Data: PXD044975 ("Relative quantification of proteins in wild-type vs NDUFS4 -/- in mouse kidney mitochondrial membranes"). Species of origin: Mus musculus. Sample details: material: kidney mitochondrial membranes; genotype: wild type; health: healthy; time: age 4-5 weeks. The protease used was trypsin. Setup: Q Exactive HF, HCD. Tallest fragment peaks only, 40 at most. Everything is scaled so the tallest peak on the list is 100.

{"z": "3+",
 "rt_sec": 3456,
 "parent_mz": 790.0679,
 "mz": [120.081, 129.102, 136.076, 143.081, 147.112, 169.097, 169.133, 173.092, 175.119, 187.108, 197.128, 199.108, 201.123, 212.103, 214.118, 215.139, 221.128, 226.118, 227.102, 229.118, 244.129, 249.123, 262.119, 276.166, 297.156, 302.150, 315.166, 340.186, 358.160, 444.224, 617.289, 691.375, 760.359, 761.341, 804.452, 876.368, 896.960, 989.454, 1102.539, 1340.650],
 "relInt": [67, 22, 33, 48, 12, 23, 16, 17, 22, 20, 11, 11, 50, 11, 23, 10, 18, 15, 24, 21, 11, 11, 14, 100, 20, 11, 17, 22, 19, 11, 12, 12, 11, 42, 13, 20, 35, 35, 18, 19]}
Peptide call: AAATFNPELITHILDGSPEN[Deamidated]TR 99%
Monoisotopic mass: 2367.1707 Da
Backbone bonds with an ion: 12 of 21
Observed mass: 2367.182 Da
Order not fixed by the main ion series: F5-N6, P7-I10, T11-H12, G16-S17, P18-N20
Annotation: 175.119: y1 +R, 276.166: y2 +T, 617.289: y5 +PEN[Deamidated], 761.341: y7 +GS, 876.368: y8 +D, 989.454: y9 +L, 1102.539: y10 +I, 1340.650: y12 +TH, 896.960: y16++, 143.081: b2 +AA, 214.118: b3 +A, 315.166: b4 +T, 297.156: b4-H2O, 444.224: b5-H2O, 173.092: int AT, 197.128: int IT-H2O, 199.108: int PE-CO, 201.123: int LD-CO, 212.103: int NP, 215.139: int IT, 221.128: int TF-CO, 226.118: int AAT-H2O, 227.102: int PE, 229.118: int LD, 244.129: int AAT, 249.123: int TF, 262.119: int FN, 340.186: int PEL, 691.375: int PELITH, 120.081: imm F